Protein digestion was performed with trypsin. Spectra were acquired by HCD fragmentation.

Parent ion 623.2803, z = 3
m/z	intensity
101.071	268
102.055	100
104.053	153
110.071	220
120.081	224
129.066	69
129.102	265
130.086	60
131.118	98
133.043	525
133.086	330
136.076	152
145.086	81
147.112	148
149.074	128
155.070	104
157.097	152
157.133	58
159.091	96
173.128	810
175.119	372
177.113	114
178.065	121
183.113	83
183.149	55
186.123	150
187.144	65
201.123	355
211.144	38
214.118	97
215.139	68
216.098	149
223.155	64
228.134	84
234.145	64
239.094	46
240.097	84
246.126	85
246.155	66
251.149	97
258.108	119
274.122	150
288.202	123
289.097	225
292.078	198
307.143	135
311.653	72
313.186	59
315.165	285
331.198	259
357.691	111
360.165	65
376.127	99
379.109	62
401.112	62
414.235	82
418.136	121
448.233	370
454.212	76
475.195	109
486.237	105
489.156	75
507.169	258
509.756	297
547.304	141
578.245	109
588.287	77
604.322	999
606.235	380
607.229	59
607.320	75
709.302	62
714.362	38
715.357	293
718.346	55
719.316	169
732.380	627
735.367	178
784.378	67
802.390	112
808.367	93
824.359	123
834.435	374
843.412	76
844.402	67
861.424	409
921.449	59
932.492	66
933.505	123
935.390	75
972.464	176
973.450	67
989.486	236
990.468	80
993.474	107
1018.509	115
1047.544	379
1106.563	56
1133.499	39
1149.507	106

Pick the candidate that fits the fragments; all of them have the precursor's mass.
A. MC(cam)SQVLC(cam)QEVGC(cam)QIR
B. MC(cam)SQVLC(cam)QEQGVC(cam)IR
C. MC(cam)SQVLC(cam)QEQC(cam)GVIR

B. b and y ion matches: 11 for A, 14 for B and 12 for C.

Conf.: firm
Annotation: 101.071 (imm. Q) | 102.055 (imm. E) | 104.053 (imm. M) | 133.043 (imm. C(cam)) | 175.119 (y1) | 288.202 (y2) | 292.078 (b2) | 315.165 (int SQV) | 376.127 (int C(cam)SQ) | 379.109 (b3) | 418.136 (int C(cam)QE) | 448.233 (y3) | 475.195 (int C(cam)SQV) | 486.237 (y8-H2O²⁺) | 489.156 (b4-H2O) | 507.169 (b4) | 547.304 (y4) | 578.245 (a5) | 604.322 (y5) | 606.235 (b5) | 715.357 (y6-NH3) | 719.316 (b6) | 732.380 (y6) | 843.412 (y7-H2O) | 844.402 (y7-NH3) | 861.424 (y7) | 972.464 (y8-NH3) | 989.486 (y8) | 1149.507 (y9)